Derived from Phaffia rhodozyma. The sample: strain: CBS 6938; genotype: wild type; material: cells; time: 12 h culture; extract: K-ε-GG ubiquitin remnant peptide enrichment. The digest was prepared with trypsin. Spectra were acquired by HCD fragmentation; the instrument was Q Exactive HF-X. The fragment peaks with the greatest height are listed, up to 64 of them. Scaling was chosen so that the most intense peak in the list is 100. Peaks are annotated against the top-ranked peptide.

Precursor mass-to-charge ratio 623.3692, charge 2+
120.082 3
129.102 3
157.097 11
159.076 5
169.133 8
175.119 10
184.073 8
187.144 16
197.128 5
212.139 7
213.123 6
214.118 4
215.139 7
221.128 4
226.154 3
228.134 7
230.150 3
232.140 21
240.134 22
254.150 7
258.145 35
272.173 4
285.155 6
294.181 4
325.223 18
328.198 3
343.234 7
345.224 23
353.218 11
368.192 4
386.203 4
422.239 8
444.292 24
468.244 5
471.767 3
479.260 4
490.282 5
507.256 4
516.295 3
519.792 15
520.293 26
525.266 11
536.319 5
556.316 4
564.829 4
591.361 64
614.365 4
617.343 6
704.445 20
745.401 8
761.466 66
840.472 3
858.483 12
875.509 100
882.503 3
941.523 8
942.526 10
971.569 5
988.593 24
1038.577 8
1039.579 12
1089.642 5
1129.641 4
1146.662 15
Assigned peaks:
- y1, 175.119
- y2, 232.140
- y3, 345.224
- y4, 444.292
- y5, 591.361
- y6, 704.445
- y7, 761.466
- y8, 875.509
- y9, 988.593
- y10, 1089.642
- y11, 1146.662
- b2, 157.097
- b3, 258.145
- y3-NH3, 328.198
- y8-NH3, 858.483
- y9-NH3, 971.569
- y10-H2O++, 536.319
- y11-NH3, 1129.641
- y11-H2O++, 564.829
- b3-H2O, 240.134
- b4-H2O, 353.218
- b5-NH3, 468.244
- b6-NH3, 525.266
- a2, 129.102
- a3, 230.150
- parent-H2O++, 614.365
- int(GT), 159.076
- int(TL-CO), 187.144
- int(TL-H2O), 197.128
- int(TL), 215.139
- int(LN), 228.134
- int(LNG), 285.155
- int(GTLN), 386.203
- immonium F, 120.082
First choice: VGTLNGLFVLGR - 0.99
Mods: none | Formula: C57H96N16O15 | Theoretical neutral mass: 1244.7241 Da | Precursor error: -0.2 ppm | Share of listed intensity explained: 72% | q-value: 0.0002
Another precursor seems to contribute: TSSGPLATLPPVQTMLPR (3+, m/z 622.68): y2 272.173, y4 516.295, y5 617.343, y6 745.401, y8 941.523, y9 1038.577